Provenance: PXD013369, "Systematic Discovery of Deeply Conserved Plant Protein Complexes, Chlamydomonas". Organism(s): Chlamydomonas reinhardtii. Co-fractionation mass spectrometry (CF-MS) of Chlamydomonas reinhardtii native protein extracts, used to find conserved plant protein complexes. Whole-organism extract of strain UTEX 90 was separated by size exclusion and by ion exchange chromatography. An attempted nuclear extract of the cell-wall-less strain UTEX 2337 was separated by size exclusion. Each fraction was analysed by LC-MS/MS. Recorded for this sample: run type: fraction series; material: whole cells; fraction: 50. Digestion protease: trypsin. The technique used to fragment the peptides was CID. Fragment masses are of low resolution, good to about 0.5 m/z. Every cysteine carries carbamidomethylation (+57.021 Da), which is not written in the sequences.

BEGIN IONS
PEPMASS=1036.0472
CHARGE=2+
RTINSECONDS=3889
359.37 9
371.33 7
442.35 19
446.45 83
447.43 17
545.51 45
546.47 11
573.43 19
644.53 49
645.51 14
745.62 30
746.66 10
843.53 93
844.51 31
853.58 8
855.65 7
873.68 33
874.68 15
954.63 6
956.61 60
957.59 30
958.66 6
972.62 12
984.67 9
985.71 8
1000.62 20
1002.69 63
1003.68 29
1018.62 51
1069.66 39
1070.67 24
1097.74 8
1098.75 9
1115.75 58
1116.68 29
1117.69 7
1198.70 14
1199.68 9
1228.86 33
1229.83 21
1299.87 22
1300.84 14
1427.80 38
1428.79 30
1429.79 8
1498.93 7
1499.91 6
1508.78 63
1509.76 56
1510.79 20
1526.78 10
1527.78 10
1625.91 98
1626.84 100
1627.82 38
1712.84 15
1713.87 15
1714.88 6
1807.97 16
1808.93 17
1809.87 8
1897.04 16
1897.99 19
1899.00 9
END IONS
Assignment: [Acetyl]-AQEAMAQAIIEQTVVSLAR
Assignment confidence: almost certain
Alternative assignments: n/a
Mods: acetylation on the N-terminus; Monoisotopic mass: 2070.0779 Da; Explained intensity: 85%; Bond coverage: 14 of 18; Organism: Chlamydomonas reinhardtii; Measured neutral mass: 2070.080 Da; Residues whose order the peaks leave open: A1-E3, A6-Q7, L17-A18
Ions assigned:
359.37 y3
371.33 b3
442.35 b4
446.45 y4
447.43 y4 13C
545.51 y5
546.47 y5 13C
573.43 b5
644.53 y6
645.51 y6 13C
745.62 y7
746.66 y7 13C
843.53 b8
844.51 b8 13C
855.65 y8-H2O
873.68 y8
874.68 y8 13C
956.61 b9
957.59 b9 13C
984.67 y9-H2O
1002.69 y9
1003.68 y9 13C
1069.66 b10
1070.67 b10 13C
1097.74 y10-H2O
1098.75 y10-NH3
1115.75 y10
1116.68 y10 13C
1198.70 b11
1199.68 b11 13C
1228.86 y11
1229.83 y11 13C
1299.87 y12
1300.84 y12 13C
1427.80 b13 or y13
1508.78 b14-H2O
1509.76 b14-H2O 13C
1526.78 b14
1527.78 b14 13C
1625.91 b15
1626.84 b15 13C
1712.84 b16
1713.87 b16 13C
1807.97 b17-H2O
1808.93 b17-H2O 13C
1897.04 b18
1897.99 b18 13C